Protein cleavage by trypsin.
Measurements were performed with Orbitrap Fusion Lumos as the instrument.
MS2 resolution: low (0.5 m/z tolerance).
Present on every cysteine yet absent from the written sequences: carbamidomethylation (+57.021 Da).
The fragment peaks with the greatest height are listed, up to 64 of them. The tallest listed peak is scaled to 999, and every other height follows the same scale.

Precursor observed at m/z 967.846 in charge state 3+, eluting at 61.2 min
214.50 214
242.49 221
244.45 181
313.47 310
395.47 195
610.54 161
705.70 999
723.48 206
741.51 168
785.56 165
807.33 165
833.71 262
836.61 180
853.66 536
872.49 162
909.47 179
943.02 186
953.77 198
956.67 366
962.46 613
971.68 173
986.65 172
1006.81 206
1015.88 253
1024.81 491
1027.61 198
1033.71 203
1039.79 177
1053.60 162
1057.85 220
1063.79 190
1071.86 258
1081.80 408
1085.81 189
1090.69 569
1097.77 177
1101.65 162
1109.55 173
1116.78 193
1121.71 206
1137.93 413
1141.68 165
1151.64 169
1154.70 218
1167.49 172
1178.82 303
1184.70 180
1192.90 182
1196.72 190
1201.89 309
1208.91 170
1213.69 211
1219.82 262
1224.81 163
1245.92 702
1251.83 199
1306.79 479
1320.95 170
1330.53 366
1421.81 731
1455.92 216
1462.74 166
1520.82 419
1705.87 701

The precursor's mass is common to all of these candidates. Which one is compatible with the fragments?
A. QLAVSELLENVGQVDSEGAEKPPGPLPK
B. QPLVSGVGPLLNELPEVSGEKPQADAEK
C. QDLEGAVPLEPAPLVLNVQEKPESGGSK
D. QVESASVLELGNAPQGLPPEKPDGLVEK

Answer: A

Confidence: confident, 99%
Peak annotations:
244.45	y2
313.47	b3
610.54	y12++ or b6-H2O
705.70	y7
723.48	b7-H2O
741.51	b7
833.71	y8
836.61	b8-H2O
853.66	y17++
1024.81	y20++
1033.71	y10
1090.69	y11
1097.77	b10
1137.93	y22++
1178.82	b11-H2O
1196.72	b11
1201.89	y23++ or y12-H2O
1219.82	y12
1224.81	b24++
1245.92	y24++
1306.79	y13
1320.95	b26-H2O++
1421.81	y14
1520.82	y15
1705.87	y17